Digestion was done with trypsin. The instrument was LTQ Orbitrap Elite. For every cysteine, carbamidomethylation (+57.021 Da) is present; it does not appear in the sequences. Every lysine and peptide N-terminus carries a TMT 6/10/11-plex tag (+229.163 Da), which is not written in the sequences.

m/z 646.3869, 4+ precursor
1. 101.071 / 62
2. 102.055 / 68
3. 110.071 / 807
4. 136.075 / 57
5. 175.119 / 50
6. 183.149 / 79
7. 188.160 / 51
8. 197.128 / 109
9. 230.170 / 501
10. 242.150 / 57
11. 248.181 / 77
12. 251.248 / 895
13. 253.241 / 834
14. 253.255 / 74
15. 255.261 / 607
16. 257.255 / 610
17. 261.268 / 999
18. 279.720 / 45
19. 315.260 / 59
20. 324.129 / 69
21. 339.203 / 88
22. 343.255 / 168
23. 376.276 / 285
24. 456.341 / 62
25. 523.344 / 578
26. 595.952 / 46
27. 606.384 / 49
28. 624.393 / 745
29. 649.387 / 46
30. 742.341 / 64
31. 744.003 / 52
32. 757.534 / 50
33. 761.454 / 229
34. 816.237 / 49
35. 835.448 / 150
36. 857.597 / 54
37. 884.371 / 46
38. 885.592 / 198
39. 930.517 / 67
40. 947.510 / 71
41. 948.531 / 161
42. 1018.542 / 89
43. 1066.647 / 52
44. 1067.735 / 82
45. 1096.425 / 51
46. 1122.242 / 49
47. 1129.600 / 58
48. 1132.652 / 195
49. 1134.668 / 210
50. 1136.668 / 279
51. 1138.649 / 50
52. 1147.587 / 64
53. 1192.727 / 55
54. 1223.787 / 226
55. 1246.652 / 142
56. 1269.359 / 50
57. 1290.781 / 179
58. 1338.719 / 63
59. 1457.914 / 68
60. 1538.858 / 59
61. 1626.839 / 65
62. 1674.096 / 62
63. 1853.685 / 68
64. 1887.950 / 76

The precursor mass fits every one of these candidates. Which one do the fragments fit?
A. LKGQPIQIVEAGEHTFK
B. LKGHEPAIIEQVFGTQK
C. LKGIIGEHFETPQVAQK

It's A: LKGQPIQIVEAGEHTFK.

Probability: 99%
Explained peaks:
m/z 110.07: H immonium
m/z 624.39: y3
m/z 523.34: y2
m/z 230.17: tag ion
m/z 376.28: y1
m/z 761.45: y4
m/z 1223.79: b7
m/z 885.59: b4
m/z 343.26: b1
m/z 1246.65: y9
m/z 1018.54: y7
m/z 339.20: int QPI
m/z 947.51: y6
m/z 324.13: int GEH
m/z 102.06: E immonium
m/z 1147.59: y8
m/z 101.07: Q immonium
m/z 315.26: a1
m/z 1129.60: y8-H2O
m/z 857.60: a4
m/z 757.53: b3
m/z 606.38: y3-H2O